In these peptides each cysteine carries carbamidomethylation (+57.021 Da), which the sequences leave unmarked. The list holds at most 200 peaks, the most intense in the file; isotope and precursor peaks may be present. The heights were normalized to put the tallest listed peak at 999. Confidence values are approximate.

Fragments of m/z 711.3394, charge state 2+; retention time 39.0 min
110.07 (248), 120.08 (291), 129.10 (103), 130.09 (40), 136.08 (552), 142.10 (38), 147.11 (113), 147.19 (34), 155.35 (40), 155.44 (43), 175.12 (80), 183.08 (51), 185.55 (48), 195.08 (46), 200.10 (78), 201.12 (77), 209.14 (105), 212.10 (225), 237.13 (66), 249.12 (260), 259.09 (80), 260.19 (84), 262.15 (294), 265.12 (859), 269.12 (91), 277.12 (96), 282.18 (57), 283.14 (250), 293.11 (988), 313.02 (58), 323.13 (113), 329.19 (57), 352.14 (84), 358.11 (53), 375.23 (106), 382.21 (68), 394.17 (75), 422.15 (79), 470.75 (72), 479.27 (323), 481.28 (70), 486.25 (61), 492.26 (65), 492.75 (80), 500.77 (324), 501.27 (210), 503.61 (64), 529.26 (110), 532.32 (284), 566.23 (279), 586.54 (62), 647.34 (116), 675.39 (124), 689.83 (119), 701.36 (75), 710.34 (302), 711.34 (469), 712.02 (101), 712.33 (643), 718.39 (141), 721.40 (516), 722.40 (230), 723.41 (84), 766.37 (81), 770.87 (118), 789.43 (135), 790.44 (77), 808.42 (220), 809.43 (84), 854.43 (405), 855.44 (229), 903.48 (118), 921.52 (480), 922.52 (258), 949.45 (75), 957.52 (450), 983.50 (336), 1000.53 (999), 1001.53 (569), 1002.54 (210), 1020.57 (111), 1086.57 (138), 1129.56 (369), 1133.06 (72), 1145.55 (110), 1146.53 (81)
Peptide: YEEPNAWR[Deamidated]ISR
Match confidence: 95%
Modifications: citrullination on R8
Chemical formula: C63H92N18O20
Precursor error: -6.5 ppm
Bonds covered: 9 of 10
Source protein: ATP-dependent RNA helicase DHX8 (DHX8, Q14562)
Neutral mass: 1420.664 Da
Fragment ions: Y immonium (136.08), y1 (175.12), internal-IS (201.12), internal-PN (212.10), internal-EE (259.09), y2 (262.15), a2 (265.12), internal-PNA (283.14), b2 (293.11), y3 (375.23), b3 (422.15), y8-NH3^2+ (492.26), y8^2+ (500.77), y8^2+ isotope (501.27), y4 (532.32), parent^2+ (711.34), y5 (718.39), y6 (789.43), y6 isotope (790.44), y7 (903.48), y8-NH3 (983.50), y8 (1000.53), y8 isotope (1001.53), y8 2nd isotope (1002.54), y9 (1129.56)

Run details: Source organism: Homo sapiens. Proteins were cut into peptides with trypsin. Ion dissociation was performed by HCD.